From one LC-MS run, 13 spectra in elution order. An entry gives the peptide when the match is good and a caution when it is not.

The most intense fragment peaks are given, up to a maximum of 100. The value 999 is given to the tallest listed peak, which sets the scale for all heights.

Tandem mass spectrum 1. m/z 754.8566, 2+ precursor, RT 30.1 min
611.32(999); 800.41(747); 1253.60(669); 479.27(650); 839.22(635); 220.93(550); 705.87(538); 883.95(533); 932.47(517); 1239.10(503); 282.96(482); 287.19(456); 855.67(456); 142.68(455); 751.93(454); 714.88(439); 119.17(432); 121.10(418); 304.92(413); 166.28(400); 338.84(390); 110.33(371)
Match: [TMT6plex]-GAGATSGS[Phospho]PPAGRN
Posterior probability: 50%
Also possible: [TMT6plex]-GAGAT[Phospho]SGSPPAGRN, probability 5%
Neutral mass: 1507.699 Da
Fragment annotation for the leading candidate:
287.19,b1
479.27,int. PPAGR
611.32,y6
705.87,prec-H3PO4 2+
800.41,b8-H3PO4

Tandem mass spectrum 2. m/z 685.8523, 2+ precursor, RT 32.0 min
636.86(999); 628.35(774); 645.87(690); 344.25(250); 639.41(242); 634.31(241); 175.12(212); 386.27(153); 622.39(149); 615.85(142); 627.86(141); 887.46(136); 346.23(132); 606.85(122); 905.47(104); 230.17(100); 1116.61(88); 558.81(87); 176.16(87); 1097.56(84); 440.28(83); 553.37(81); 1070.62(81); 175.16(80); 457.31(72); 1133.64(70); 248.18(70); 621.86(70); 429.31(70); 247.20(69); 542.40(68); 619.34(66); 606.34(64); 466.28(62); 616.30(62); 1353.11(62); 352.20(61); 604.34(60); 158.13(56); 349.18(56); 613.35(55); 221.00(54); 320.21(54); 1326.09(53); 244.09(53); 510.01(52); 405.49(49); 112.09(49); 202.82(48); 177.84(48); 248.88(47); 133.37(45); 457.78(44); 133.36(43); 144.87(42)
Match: [TMT6plex]-RAIS[Phospho]PTSSSR
Posterior probability: 99%
Also possible: none
Organism: Homo sapiens
Neutral mass: 1369.690 Da
Residues whose order the peaks leave open: I3-S4, P5-S7
Fragment annotation:
112.09,immonium R-NH3
175.12,y1
230.17,tag ion
349.18,y3
386.27,b1
429.31,a2
440.28,b2-NH3
457.31,b2
542.40,a3
553.37,b3-NH3
616.30,y6-H2O
634.31,y6
636.86,prec-H3PO4 2+
639.41,b4-H3PO4
887.46,y9-H3PO4

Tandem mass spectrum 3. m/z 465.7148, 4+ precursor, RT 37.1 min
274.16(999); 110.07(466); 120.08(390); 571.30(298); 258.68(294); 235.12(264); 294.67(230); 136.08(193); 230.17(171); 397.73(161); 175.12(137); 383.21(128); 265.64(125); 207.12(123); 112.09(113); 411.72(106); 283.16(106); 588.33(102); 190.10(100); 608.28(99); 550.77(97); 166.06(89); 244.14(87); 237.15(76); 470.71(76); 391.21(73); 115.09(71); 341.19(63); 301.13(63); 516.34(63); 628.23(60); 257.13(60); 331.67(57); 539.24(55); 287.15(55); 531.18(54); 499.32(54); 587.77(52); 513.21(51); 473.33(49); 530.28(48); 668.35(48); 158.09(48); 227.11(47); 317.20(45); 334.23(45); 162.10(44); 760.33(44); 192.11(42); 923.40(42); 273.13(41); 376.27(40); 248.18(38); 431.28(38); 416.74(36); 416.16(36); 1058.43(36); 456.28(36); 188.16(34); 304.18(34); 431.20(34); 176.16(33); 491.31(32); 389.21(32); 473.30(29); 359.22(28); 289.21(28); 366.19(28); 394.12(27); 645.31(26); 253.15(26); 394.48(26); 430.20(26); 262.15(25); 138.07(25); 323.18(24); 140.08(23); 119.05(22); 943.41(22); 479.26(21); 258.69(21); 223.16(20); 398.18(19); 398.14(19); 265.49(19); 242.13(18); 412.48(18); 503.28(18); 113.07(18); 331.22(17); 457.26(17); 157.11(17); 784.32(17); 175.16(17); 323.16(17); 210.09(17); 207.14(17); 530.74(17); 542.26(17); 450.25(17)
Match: [TMT6plex]-SRDPHYDDFRS[Phospho]R
Posterior probability: 99%
Also possible: none
Organism: Homo sapiens
Neutral mass: 1858.830 Da
Residues whose order the peaks leave open: P4-H5, Y6-D7, F9-S11
Fragment annotation:
110.07,immonium H
112.09,immonium R-NH3
120.08,immonium F
136.08,immonium Y
157.11,y1-H2O
158.09,y1-NH3
175.12,y1
207.12,int. PH-CO
230.17,tag ion
235.12,int. PH
237.15,b2 2+
244.14,y2-H3PO4
273.13,int. HY-CO
274.16,y4-H3PO4 2+
289.21,a1
294.67,b3 2+
301.13,int. HY
304.18,int. FR
317.20,b1
331.67,y5-H3PO4 2+
394.12,int. YDD
398.18,int. PHY
411.72,b5 2+
416.16,int. HYD
456.28,b2-NH3
470.71,y7-H3PO4 2+
473.30,b2
513.21,int. DPHY
531.18,int. HYDD
539.24,y8-H3PO4 2+
542.26,b7-NH3 2+
550.77,b7 2+
571.30,b3-NH3
587.77,y9-H3PO4 2+
588.33,b3
608.28,b8 2+
628.23,int. PHYDD
668.35,b4-NH3

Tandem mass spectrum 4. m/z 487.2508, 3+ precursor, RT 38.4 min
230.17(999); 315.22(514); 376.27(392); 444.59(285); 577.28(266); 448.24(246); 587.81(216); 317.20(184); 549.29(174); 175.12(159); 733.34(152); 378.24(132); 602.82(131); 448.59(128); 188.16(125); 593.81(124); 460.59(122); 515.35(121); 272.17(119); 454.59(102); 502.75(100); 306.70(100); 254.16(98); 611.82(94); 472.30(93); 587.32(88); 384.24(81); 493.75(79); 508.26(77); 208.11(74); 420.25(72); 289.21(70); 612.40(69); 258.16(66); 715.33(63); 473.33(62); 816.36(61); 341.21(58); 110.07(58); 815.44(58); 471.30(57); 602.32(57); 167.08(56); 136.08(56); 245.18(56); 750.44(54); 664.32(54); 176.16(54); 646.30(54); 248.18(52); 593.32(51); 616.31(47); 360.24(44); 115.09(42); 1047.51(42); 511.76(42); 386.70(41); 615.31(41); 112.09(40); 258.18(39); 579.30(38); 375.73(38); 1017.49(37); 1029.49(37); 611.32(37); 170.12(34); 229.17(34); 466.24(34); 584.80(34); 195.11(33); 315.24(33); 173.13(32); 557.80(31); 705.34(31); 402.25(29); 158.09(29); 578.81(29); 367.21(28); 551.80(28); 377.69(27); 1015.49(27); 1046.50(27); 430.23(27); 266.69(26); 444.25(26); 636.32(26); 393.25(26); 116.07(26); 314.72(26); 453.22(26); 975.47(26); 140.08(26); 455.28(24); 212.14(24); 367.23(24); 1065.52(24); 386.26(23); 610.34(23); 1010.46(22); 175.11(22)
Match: [TMT6plex]-SMESS[Phospho]PRK[TMT6plex]
Posterior probability: 98%
Also possible: none
Organism: Homo sapiens
Neutral mass: 1458.731 Da
Residues whose order the peaks leave open: none
Fragment annotation:
112.09,immonium R-NH3
230.17,tag ion
258.18,y2-NH3 2+
266.69,y2 2+
289.21,a1
306.70,y3-NH3 2+
315.22,y3 2+
317.20,b1
376.27,y1
393.25,y5-H3PO4 2+
420.25,a2
430.23,b2-H2O
448.24,b2
454.59,prec-H3PO4 3+
493.75,b7-H3PO4 2+
515.35,y2-NH3
549.29,a3
577.28,b3
612.40,y3-NH3
636.32,a4
646.30,b4-H2O
664.32,b4
733.34,b5-H3PO4

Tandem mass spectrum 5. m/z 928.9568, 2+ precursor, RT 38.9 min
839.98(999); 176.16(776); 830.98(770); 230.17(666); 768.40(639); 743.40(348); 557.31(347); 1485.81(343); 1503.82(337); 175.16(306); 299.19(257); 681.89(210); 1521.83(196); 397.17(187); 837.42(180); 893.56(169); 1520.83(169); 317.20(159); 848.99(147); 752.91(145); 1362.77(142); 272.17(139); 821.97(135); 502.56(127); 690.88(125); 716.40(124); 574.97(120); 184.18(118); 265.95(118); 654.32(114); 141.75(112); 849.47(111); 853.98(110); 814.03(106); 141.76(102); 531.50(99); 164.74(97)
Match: [TMT6plex]-S[Phospho]PAK[TMT6plex]S[Phospho]PNPSTPR
Posterior probability: 90%
Also possible: none
Organism: Homo sapiens
Neutral mass: 1855.899 Da
Residues whose order the peaks leave open: P2-S5, P6-N7, P8-T10, P11-R12
Fragment annotation:
230.17,tag ion
272.17,y2
397.17,b1
557.31,y5
654.32,y6-NH3
681.89,y11-H3PO4 2+
768.40,y7
837.42,y8-H3PO4
1362.77,y11-H3PO4

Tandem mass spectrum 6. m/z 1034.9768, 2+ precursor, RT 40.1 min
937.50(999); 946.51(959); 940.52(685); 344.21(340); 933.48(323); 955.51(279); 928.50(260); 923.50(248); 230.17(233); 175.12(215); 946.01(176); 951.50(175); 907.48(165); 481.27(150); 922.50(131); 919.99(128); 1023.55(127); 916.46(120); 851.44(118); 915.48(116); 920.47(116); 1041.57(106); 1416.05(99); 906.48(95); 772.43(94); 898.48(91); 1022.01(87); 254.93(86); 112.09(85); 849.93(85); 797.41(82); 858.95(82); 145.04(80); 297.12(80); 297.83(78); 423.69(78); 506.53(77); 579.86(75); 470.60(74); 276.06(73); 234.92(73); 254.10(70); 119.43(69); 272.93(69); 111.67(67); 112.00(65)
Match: [TMT6plex]-NHS[Phospho]GSRT[Phospho]PPVALNSSR
Posterior probability: 30%
Also possible: [TMT6plex]-NHSGS[Phospho]RT[Phospho]PPVALNSSR, probability 20%; [TMT6plex]-NHS[Phospho]GS[Phospho]RTPPVALNSSR, probability 10%; [TMT6plex]-NHS[Phospho]GSRTPPVALNSS[Phospho]R, probability 10%
Neutral mass: 2067.939 Da
Fragment annotation for the leading candidate:
112.09,immonium R-NH3
175.12,y1
230.17,tag ion
344.21,b1
481.27,b2
922.50,y9-H2O
923.50,y9-NH3
940.52,y9
1023.55,y10-H3PO4

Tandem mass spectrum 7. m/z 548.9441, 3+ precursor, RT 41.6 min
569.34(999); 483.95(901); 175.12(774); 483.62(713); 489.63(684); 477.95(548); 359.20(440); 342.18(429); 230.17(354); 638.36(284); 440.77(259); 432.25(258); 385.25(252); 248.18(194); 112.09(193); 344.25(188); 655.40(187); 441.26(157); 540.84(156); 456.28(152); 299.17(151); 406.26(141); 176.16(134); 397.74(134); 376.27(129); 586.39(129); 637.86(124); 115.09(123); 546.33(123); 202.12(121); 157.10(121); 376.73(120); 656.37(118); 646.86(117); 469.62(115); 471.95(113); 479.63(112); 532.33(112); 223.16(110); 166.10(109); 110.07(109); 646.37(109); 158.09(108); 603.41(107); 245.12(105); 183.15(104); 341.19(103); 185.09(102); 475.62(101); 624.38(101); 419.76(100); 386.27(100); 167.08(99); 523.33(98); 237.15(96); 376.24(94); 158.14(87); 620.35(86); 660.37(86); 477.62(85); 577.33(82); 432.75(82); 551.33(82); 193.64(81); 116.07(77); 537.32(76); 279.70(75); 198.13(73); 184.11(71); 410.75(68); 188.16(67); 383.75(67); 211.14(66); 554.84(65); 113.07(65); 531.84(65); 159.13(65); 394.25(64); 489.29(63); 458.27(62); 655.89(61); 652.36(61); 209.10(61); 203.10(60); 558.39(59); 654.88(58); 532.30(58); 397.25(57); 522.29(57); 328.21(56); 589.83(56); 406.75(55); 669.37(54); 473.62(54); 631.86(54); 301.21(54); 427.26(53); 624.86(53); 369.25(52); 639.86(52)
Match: [TMT6plex]-RSLS[Phospho]RS[Phospho]PLPSR
Posterior probability: 98%
Also possible: none
Organism: Homo sapiens
Neutral mass: 1643.810 Da
Residues whose order the peaks leave open: S4-S6, P7-L8, P9-S10
Fragment annotation:
112.09,immonium R-NH3
158.09,y1-NH3
175.12,y1
193.64,b1 2+
230.17,tag ion
237.15,b2 2+
245.12,y2-NH3
328.21,b4-H3PO4 2+
341.19,y3-H2O
342.18,y3-NH3
359.20,y3
386.27,b1
406.26,b5-H3PO4 2+
456.28,b2-NH3
551.33,y5-H2O
558.39,a3
569.34,y5
586.39,b3
638.36,y6-H3PO4
655.40,b4-H3PO4

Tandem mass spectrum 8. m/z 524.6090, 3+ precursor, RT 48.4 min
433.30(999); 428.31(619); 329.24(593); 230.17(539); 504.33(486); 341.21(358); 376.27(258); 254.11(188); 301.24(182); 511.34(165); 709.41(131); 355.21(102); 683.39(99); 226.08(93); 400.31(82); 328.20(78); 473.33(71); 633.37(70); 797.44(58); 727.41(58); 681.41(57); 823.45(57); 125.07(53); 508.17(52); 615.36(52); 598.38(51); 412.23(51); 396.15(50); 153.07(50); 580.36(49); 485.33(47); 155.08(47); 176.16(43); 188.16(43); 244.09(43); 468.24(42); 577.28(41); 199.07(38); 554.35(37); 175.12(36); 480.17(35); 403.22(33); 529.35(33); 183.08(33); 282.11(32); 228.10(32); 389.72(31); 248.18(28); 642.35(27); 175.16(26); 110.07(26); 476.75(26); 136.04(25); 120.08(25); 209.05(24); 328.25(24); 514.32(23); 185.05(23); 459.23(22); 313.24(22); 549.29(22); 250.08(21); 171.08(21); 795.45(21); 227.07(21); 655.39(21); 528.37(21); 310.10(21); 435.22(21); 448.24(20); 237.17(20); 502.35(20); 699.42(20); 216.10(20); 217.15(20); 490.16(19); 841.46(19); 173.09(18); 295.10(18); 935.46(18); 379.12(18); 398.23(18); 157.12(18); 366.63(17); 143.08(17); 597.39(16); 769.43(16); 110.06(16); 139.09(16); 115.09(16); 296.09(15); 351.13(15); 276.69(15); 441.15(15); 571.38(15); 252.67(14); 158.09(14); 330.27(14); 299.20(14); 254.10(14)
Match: [TMT6plex]-VVTS[Phospho]ENEAGK[TMT6plex]
Posterior probability: 90%
Also possible: [TMT6plex]-VVT[Phospho]SENEAGK[TMT6plex], probability 10%
Organism: Homo sapiens
Neutral mass: 1570.805 Da
Residues whose order the peaks leave open: S4-N6
Fragment annotation for the leading candidate:
216.10,int. EN-CO
217.15,y2 2+
226.08,int. EN-H2O
230.17,tag ion
244.09,int. EN
252.67,y3 2+
301.24,a1
329.24,b1
376.27,y1
400.31,a2
428.31,b2
433.30,y2
504.33,y3
511.34,b3-H2O
529.35,b3
598.38,b4-H3PO4
615.36,y4-H2O
633.37,y4
727.41,b5-H3PO4
841.46,b6-H3PO4

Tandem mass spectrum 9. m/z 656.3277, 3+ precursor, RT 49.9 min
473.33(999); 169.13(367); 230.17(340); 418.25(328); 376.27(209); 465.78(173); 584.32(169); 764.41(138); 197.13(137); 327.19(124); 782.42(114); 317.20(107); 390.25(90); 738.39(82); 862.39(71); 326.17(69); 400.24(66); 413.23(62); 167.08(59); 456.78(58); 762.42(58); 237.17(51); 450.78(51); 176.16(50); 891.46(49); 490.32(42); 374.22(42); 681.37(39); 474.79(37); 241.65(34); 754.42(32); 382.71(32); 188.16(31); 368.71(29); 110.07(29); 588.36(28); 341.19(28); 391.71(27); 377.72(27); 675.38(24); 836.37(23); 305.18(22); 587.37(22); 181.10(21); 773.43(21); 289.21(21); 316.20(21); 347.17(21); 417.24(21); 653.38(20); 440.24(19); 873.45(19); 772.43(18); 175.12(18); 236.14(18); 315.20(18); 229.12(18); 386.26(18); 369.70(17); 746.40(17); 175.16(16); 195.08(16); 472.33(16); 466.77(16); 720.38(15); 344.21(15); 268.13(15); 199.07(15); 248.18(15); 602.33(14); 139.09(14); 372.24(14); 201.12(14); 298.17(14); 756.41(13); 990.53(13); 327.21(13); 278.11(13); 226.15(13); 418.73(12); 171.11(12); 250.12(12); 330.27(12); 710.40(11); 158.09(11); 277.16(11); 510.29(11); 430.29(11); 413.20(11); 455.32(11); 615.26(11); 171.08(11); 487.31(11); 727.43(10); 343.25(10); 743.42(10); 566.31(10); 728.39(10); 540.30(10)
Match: [TMT6plex]-STPS[Phospho]PTPVESSDPK[TMT6plex]
Posterior probability: 80%
Also possible: [TMT6plex]-STPSPT[Phospho]PVESSDPK[TMT6plex], probability 20%
Organism: Homo sapiens
Neutral mass: 1965.961 Da
Fragment annotation for the leading candidate:
169.13,int. PV-CO
197.13,int. PV
201.12,int. VE-CO
229.12,int. VE
230.17,tag ion
237.17,y2 2+
289.21,a1
298.17,int. TPV
317.20,b1
326.17,int. PVE
376.27,y1
390.25,a2
400.24,b2-H2O
413.20,int. PVES
418.25,b2
455.32,y2-H2O
473.33,y2
487.31,a3
584.32,b4-H3PO4
588.36,y3
615.26,int. PVESSD
675.38,y4
681.37,b5-H3PO4
762.42,y5
782.42,b6-H3PO4
862.39,b6-H2O
873.45,y6-H2O
891.46,y6
990.53,y7

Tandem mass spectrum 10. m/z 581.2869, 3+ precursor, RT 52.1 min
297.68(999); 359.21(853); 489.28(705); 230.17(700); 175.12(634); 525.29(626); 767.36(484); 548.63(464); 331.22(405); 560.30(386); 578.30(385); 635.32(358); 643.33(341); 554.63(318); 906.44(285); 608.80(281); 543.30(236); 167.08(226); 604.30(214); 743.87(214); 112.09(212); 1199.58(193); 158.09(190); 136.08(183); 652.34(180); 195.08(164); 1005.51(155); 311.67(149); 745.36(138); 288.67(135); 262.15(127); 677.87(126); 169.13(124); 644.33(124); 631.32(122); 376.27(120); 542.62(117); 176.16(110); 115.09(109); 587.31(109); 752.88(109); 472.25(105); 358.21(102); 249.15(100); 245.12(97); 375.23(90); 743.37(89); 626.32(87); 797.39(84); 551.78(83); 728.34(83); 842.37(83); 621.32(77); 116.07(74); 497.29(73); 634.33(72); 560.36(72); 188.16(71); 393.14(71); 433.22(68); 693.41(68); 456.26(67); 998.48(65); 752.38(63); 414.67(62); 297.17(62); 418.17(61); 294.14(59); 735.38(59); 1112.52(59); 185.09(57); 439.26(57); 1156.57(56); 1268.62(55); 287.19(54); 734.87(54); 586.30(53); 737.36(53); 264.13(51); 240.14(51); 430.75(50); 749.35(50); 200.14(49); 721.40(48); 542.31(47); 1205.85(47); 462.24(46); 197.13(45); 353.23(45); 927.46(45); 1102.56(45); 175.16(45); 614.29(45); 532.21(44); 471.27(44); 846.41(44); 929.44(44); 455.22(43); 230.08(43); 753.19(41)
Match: [TMT6plex]-EPS[Phospho]PVRYDNLSR
Posterior probability: 99%
Also possible: none
Neutral mass: 1740.839 Da
Residues whose order the peaks leave open: P4-V5
Fragment annotation:
112.09,immonium R-NH3
136.08,immonium Y
158.09,y1-NH3
169.13,int. PV-CO
175.12,y1
197.13,int. PV
230.08,int. DN
230.17,tag ion
245.12,y2-NH3
262.15,y2
294.14,y5-NH3 2+
331.22,a1
353.23,int. PVR
358.21,y3-NH3
359.21,b1
375.23,y3
393.14,int. YDN
439.26,b6-H3PO4 2+
456.26,b2
462.24,y7 2+
471.27,y4-H2O
472.25,y4-NH3
489.28,y4
525.29,b3-H3PO4
548.63,prec-H3PO4 3+
551.78,y9-NH3 2+
560.30,y9 2+
578.30,b8-H3PO4 2+
586.30,y5-H2O
604.30,y5
631.32,int. PVRYD
635.32,b9-H3PO4 2+
643.33,y11-H3PO4 2+
721.40,b5-H3PO4
735.38,b11-H3PO4 2+
745.36,int. PVRYDN
749.35,y6-H2O
767.36,y6
906.44,y7-NH3
1005.51,y8-NH3
1102.56,y9-NH3

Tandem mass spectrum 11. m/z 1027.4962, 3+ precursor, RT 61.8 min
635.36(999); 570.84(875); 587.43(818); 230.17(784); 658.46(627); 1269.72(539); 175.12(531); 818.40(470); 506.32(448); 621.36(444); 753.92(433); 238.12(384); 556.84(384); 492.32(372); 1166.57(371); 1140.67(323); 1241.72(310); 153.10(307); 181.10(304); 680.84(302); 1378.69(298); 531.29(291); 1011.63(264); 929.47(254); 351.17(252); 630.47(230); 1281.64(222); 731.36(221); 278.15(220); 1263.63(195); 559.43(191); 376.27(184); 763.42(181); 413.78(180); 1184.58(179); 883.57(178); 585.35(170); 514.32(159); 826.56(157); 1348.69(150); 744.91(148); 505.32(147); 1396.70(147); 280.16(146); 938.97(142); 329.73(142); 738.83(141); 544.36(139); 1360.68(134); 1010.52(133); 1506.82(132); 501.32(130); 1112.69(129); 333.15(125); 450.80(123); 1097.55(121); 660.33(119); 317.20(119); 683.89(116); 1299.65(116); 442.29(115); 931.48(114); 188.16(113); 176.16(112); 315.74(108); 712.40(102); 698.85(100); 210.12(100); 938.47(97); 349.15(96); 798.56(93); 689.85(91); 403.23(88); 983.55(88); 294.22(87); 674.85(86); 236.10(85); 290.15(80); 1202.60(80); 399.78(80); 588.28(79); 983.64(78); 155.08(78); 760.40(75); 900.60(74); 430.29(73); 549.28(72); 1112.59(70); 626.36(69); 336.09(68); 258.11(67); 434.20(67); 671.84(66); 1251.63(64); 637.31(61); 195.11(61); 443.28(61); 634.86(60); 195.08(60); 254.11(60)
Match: [TMT6plex]-K[TMT6plex]APAGQEEPGT[Phospho]PPSS[Phospho]PLSAEQLDR
Posterior probability: 90%
Also possible: none
Organism: Homo sapiens
Neutral mass: 3079.467 Da
Residues whose order the peaks leave open: P3-A4, P12-P16
Fragment annotation:
155.08,int. PG
175.12,y1
195.11,int. PP
230.17,tag ion
258.11,int. QE
290.15,y2
294.22,b1 2+
329.73,b2 2+
336.09,int. PGT[Phospho]
403.23,y3
413.78,b4 2+
442.29,b5 2+
506.32,b6 2+
531.29,y4
549.28,y10-H3PO4 2+
559.43,a1
570.84,b7 2+
587.43,b1
626.36,b8-H2O 2+
630.47,a2
635.36,b8 2+
658.46,b2
660.33,y5
683.89,b9 2+
689.85,y13-H3PO4 2+
712.40,b10 2+
731.36,y6
738.83,y13 2+
753.92,b11-H3PO4 2+
798.56,a4
818.40,y7
826.56,b4
883.57,b5
931.48,y8
983.64,a6
1010.52,y9-H2O
1011.63,b6
1097.55,y10-H3PO4
1140.67,b7
1184.58,y11-H3PO4
1241.72,a8
1269.72,b8
1281.64,y12-H3PO4
1378.69,y13-H3PO4
1506.82,b11-H3PO4

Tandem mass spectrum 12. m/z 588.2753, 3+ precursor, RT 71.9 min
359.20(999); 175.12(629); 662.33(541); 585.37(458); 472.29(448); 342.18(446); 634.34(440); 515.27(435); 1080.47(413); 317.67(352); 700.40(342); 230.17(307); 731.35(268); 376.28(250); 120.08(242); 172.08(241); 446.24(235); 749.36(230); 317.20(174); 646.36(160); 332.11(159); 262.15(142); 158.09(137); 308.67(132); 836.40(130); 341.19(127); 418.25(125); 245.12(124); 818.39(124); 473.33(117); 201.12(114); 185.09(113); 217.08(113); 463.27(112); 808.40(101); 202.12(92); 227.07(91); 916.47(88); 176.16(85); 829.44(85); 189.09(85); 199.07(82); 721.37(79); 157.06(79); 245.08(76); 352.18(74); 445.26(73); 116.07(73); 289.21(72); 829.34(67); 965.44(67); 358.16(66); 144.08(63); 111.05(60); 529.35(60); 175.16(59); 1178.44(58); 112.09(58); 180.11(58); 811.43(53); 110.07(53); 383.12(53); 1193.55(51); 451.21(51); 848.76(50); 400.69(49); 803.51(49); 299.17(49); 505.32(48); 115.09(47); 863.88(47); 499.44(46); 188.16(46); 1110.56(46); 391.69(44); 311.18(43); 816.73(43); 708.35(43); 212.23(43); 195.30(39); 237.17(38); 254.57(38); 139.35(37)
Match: [TMT6plex]-SES[Phospho]FSSEDLIPSR
Posterior probability: 95%
Also possible: none
Organism: Homo sapiens
Neutral mass: 1761.804 Da
Residues whose order the peaks leave open: S3-S5
Fragment annotation:
112.09,immonium R-NH3
120.08,immonium F
158.09,y1-NH3
175.12,y1
180.11,y3 2+
185.09,int. PS
189.09,int. SE-CO
199.07,int. SE-H2O
217.08,int. SE
227.07,int. ED-H2O
230.17,tag ion
245.08,int. ED
245.12,y2-NH3
262.15,y2
289.21,a1
317.20,b1
332.11,int. SED
341.19,y3-H2O
342.18,y3-NH3
358.16,int. EDL
359.20,y3
418.25,a2
446.24,b2
472.29,y4
515.27,b3-H3PO4
585.37,y5
662.33,b4-H3PO4
700.40,y6
749.36,b5-H3PO4
811.43,y7-H2O
829.34,b5-H2O
829.44,y7
836.40,b6-H3PO4
916.47,y8
965.44,b7-H3PO4
1080.47,b8-H3PO4
1178.44,b8
1193.55,b9-H3PO4

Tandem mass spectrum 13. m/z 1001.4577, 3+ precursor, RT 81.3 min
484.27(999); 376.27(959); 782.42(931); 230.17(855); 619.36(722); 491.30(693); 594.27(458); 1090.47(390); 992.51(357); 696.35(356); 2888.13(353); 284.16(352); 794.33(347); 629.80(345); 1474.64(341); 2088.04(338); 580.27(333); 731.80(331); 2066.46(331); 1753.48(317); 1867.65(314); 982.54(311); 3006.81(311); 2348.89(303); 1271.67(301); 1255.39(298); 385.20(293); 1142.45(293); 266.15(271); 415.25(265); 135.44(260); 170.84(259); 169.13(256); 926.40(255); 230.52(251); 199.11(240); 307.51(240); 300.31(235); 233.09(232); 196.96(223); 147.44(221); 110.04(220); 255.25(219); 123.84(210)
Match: [TMT6plex]-QGS[Phospho]PDQVS[Phospho]PVSEMTSTSLYQDK[TMT6plex]
Posterior probability: 90%
Also possible: none
Organism: Homo sapiens
Neutral mass: 3001.351 Da
Residues whose order the peaks leave open: Q1-G2, S3-D5, Q6-M13, T14-T16, S17-L18
Fragment annotation:
230.17,tag ion
266.15,int. PVS-H2O
284.16,int. PVS
376.27,y1
415.25,b2
484.27,b3-H3PO4
491.30,y2
619.36,y3
696.35,b5-H3PO4
782.42,y4
794.33,b5
982.54,y6
1090.47,b8-H3PO4
1271.67,y9

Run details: Organism(s): Homo sapiens. Protein digestion was performed with trypsin. Acquisition was done on Q Exactive.